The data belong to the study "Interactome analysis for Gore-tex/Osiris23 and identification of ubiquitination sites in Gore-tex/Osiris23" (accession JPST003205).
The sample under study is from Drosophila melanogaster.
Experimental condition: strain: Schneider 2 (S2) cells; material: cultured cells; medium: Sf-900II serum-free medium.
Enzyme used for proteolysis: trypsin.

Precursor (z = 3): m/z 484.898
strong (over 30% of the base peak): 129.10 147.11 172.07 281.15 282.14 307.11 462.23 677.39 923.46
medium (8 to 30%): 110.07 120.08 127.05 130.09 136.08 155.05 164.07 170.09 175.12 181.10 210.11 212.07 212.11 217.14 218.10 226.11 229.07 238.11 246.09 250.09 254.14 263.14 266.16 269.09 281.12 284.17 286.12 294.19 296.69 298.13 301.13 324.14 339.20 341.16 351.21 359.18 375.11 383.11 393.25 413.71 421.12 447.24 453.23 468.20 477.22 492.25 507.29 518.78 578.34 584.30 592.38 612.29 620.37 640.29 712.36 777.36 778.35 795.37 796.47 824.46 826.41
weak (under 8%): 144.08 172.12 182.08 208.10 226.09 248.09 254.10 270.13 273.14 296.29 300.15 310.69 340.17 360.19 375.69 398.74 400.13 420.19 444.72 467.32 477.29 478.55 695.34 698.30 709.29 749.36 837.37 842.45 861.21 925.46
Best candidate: GNNMIPNQHYHK
Estimated probability: 99%
Formula: C62H93N21O18S | Calculated monoisotopic mass: 1451.6728 Da | Explained intensity: 35% | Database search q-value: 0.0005 | From protein: Large ribosomal subunit protein eL13 (RpL13, P41126) | Taxon: Drosophila melanogaster | Stretches of unproven order: G1-N2
Fragment annotation:
m/z 110.07: imm. H
m/z 129.10: y1-H2O
m/z 130.09: y1-NH3
m/z 136.08: imm. Y
m/z 144.08: a2
m/z 147.11: y1
m/z 155.05: b2-NH3
m/z 172.07: b2
m/z 266.16: y2-H2O
m/z 269.09: b3-NH3
m/z 284.17: y2
m/z 286.12: b3
m/z 340.17: int. PNQ
m/z 359.18: int. NMI
m/z 400.13: b4-NH3
m/z 413.71: y6^2
m/z 447.24: y3
m/z 462.23: y7^2
m/z 518.78: y8^2
m/z 584.30: y4
m/z 640.29: int. PNQHY
m/z 695.34: y5-NH3
m/z 712.36: y5
m/z 826.41: y6
m/z 923.46: y7
Likely co-fragmented peptide: RVHNIGFK/2 at m/z 485.78, with y2 294.19, y3 351.21, b4 507.29, y5 578.34, b5 620.37, b6 677.39, b7 824.46